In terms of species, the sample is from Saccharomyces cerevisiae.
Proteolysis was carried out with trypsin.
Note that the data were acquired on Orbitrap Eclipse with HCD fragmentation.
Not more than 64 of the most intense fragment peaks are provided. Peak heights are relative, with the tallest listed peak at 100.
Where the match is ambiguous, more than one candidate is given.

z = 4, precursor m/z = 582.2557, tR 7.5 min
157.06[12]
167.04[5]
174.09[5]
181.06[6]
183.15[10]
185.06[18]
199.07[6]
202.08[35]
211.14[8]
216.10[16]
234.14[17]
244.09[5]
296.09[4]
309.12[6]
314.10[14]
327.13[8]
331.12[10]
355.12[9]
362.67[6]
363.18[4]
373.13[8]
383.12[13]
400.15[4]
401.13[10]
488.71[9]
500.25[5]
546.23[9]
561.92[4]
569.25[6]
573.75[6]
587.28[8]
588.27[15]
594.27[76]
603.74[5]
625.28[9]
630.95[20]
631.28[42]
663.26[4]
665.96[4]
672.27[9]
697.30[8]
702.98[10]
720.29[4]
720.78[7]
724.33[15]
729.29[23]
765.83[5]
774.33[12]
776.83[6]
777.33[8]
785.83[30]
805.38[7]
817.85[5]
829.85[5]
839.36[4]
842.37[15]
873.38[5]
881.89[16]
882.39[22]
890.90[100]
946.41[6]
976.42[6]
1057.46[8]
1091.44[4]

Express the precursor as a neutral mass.
2324.994 Da, found by subtracting 1.00728 from the m/z and multiplying the difference by 4.

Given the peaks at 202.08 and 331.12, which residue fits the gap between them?
Delta = 129.04; match: glutamate (E) (residue mass 129.04).

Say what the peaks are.
mz,ion
174.09,a2
183.15,internal PL-CO
185.06,b2-NH3
202.08,b2
211.14,internal PL
216.10,internal SQ
234.14,y2
244.09,internal NE
314.10,b3-NH3
331.12,b3
362.67,y6++
363.18,y3
400.15,b4-H2O
401.13,b4-NH3
488.71,y8++
500.25,y4
561.92,y14+++
587.28,y5
594.27,y15+++
603.74,y10++
663.26,y11-H2O++
665.96,y17+++
672.27,y11++
720.29,y12-H2O++
720.78,y12-NH3++
724.33,y6
729.29,y12++
776.83,y13-H2O++
777.33,y13-NH3++
785.83,y13++
839.36,y7
842.37,y14++
881.89,y15-H2O++
882.39,y15-NH3++
890.90,y15++
946.41,y16-NH3++
976.42,y8
1091.44,y9

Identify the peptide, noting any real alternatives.
SNESQPLLNHDDHDHSHESK
Match confidence: 99%
Alternative assignments: -

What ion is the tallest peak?
The ion y15++ gives the peak at m/z 890.90; it corresponds to the last 15 residues (PLLNHDDHDHSHESK), charge 2+.

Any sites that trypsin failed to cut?
The peptide contains none.

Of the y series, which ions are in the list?
y2, y3, y4, y5, y6, y7, y8, y9, y10, y11, y12, y13, y14, y15 and y17.

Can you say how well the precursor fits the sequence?
-3.0 ppm, based on a calculated m/z of 582.2574.